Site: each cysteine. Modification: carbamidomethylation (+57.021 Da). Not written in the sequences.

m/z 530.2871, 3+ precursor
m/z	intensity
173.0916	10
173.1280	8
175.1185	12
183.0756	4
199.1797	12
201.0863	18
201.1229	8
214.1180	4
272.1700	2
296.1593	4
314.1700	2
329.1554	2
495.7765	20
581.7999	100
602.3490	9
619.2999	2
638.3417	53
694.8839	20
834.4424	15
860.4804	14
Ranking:
  EALLGDRPGSYAIAR	90%
PTMs: none | Chemical formula: C69H113N21O22 | Mass error: +1.6 ppm | Observed mass: 1587.839 Da | Order not shown by the fragments: E1-A2, G5-D6, P8-A14
Interpreted peaks: 173.09: a2, 175.12: y1, 183.08: b2-H2O, 201.09: b2, 296.16: b3-H2O, 314.17: b3, 329.16: int GDR, 495.78: y9 2+, 581.80: y11 2+, 638.34: y12 2+, 694.88: y13 2+, 834.44: y8

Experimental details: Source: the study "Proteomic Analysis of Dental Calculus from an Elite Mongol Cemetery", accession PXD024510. Sample details: organism: Homo sapiens; material: dental calculus (archaeological); extract: SP3 protein extraction, trypsin digest. Digest: trypsin. Acquisition instrument: Q Exactive.